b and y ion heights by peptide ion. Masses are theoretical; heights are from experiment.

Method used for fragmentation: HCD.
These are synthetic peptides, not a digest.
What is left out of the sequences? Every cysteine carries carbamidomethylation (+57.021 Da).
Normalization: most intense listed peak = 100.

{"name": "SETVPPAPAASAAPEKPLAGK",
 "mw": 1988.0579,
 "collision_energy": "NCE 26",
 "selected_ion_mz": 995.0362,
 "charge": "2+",
 "moz": [217.082, 318.130, 417.198, 485.308, 682.341, 786.941, 836.475, 839.499, 1150.574, 1307.732, 1475.822, 1572.874],
 "ab": [1, 5, 2, 3, 3, 100, 3, 3, 1, 7, 4, 16],
 "ion": ["b2", "b3", "b4", "y5", "b7", "y17++", "y18++", "y8", "b13", "y14", "y16", "y17"]}

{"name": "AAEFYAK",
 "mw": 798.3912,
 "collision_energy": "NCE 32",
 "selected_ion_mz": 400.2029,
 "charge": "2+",
 "moz": [143.081, 147.113, 218.150, 264.644, 272.124, 381.213, 419.193, 528.282, 582.256, 657.324, 728.361],
 "ab": [79, 46, 100, 1, 8, 69, 2, 60, 2, 55, 32],
 "ion": ["b2", "y1", "y2", "y4++", "b3", "y3", "b4", "y4", "b5", "y5", "y6"]}

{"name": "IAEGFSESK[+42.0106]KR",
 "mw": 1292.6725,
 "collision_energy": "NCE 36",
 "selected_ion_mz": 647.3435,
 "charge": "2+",
 "moz": [175.119, 185.128, 303.214, 371.193, 388.717, 462.251, 473.319, 490.762, 555.283, 560.352, 590.801, 689.394, 776.426, 923.495, 980.516, 1109.559, 1180.596],
 "ab": [35, 55, 10, 3, 22, 12, 8, 32, 21, 43, 23, 29, 100, 29, 83, 58, 34],
 "ion": ["y1", "b2", "y2", "b4", "y6++", "y7++", "y3", "y8++", "y9++", "y4", "y10++", "y5", "y6", "y7", "y8", "y9", "y10"]}

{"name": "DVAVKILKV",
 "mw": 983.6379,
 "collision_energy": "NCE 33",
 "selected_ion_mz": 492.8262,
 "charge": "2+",
 "moz": [118.086, 215.103, 246.181, 286.140, 300.726, 350.260, 359.265, 385.208, 385.779, 435.313, 472.349, 513.303, 600.444, 626.387, 699.513, 739.471, 770.550],
 "ab": [17, 100, 37, 63, 6, 6, 23, 23, 31, 9, 17, 6, 43, 31, 26, 17, 80],
 "ion": ["y1", "b2", "y2", "b3", "y5++", "y6++", "y3", "b4", "y7++", "y8++", "y4", "b5", "y5", "b6", "y6", "b7", "y7"]}

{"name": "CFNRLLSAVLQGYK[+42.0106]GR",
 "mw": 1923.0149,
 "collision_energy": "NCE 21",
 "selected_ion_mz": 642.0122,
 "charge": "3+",
 "moz": [232.140, 311.669, 375.698, 402.246, 402.713, 432.240, 446.229, 481.747, 517.293, 531.282, 565.309, 587.824, 622.331, 651.853, 680.364, 691.334, 750.389, 804.419, 846.948, 863.473, 891.451, 962.488, 1061.556, 1120.611, 1174.640],
 "ab": [11, 2, 19, 8, 6, 29, 7, 38, 18, 80, 22, 35, 100, 15, 17, 3, 80, 10, 2, 39, 3, 33, 45, 3, 14],
 "ion": ["y2", "y5++", "y6++", "y3", "b6++", "y7++", "b7++", "b8++", "y9++", "b9++", "y4", "b10++", "y5", "b11++", "b12++", "b5", "y6", "b6", "b14++", "y7", "b7", "b8", "b9", "y10", "b10"]}

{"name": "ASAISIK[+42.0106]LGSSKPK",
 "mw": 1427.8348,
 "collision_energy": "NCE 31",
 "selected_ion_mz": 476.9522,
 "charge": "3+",
 "moz": [147.113, 159.076, 230.114, 244.166, 273.666, 302.177, 343.198, 372.261, 430.230, 443.771, 459.293, 500.314, 543.314, 543.830, 546.325, 600.372, 603.346, 635.890, 679.406, 713.419, 716.430, 886.536, 999.620, 1086.652],
 "ab": [5, 36, 9, 31, 2, 2, 5, 4, 3, 31, 6, 24, 2, 73, 14, 34, 100, 30, 29, 2, 78, 56, 12, 34],
 "ion": ["y1", "b2", "b3", "y2", "y5++", "y6++", "b4", "y3", "b5", "y8++", "y4", "y9++", "b6", "y10++", "y5", "y11++", "y6", "y12++", "y13++", "b7", "y7", "y8", "y9", "y10"]}

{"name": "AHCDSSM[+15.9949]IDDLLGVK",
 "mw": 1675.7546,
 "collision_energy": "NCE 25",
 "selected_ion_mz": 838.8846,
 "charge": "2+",
 "moz": [147.113, 209.103, 246.181, 303.203, 369.134, 416.287, 484.161, 529.371, 571.193, 574.703, 631.245, 644.398, 658.225, 716.298, 734.837, 759.425, 765.832, 803.366, 805.260, 872.509, 918.344, 1019.544, 1033.371, 1106.576, 1148.398, 1193.608, 1261.482, 1308.635, 1374.566, 1431.588, 1468.666, 1530.656],
 "ab": [9, 100, 4, 22, 23, 10, 17, 12, 8, 5, 5, 13, 2, 9, 12, 11, 4, 51, 5, 8, 8, 5, 7, 10, 11, 14, 8, 27, 13, 8, 82, 9],
 "ion": ["y1", "b2", "y2", "y3", "b3", "y4", "b4", "y5", "b5", "b10++", "b11++", "y6", "b6", "b13++", "y13++", "y7", "b14++", "y14++", "b7", "y8", "b8", "y9", "b9", "y10", "b10", "y11", "b11", "y12", "b12", "b13", "y13", "b14"]}

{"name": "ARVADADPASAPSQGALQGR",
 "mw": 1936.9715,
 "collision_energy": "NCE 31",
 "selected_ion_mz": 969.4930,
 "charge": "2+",
 "moz": [513.278, 699.342, 913.485, 1025.501, 1239.644, 1425.708],
 "ab": [30, 100, 4, 4, 72, 9],
 "ion": ["b5", "b7", "y9", "b11", "y13", "y15"]}

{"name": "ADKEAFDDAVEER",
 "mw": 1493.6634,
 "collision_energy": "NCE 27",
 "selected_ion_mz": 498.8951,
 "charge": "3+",
 "moz": [175.119, 187.071, 266.640, 302.158, 304.162, 315.166, 331.661, 359.672, 389.174, 433.204, 444.209, 446.688, 482.206, 515.246, 532.273, 603.310, 654.807, 662.314, 712.320, 718.337, 777.341, 833.364, 892.368, 963.405],
 "ab": [7, 10, 13, 3, 24, 2, 1, 1, 7, 100, 5, 16, 3, 13, 74, 25, 7, 10, 4, 18, 11, 9, 25, 20],
 "ion": ["y1", "b2", "y4++", "y5++", "y2", "b3", "b6++", "y6++", "b7++", "y3", "b4", "b8++", "b9++", "b5", "y4", "y5", "y11++", "b6", "y12++", "y6", "b7", "y7", "b8", "b9"]}

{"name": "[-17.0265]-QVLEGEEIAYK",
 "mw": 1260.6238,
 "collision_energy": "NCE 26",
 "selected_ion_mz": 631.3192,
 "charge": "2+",
 "moz": [147.113, 310.176, 324.192, 381.213, 453.234, 494.297, 510.256, 526.269, 623.340, 639.298, 752.383, 768.341, 809.404, 938.447, 952.462],
 "ab": [37, 19, 42, 27, 7, 15, 3, 13, 16, 5, 10, 5, 100, 33, 3],
 "ion": ["y1", "y2", "b3", "y3", "b4", "y4", "b5", "y9++", "y5", "b6", "y6", "b7", "y7", "y8", "b9"]}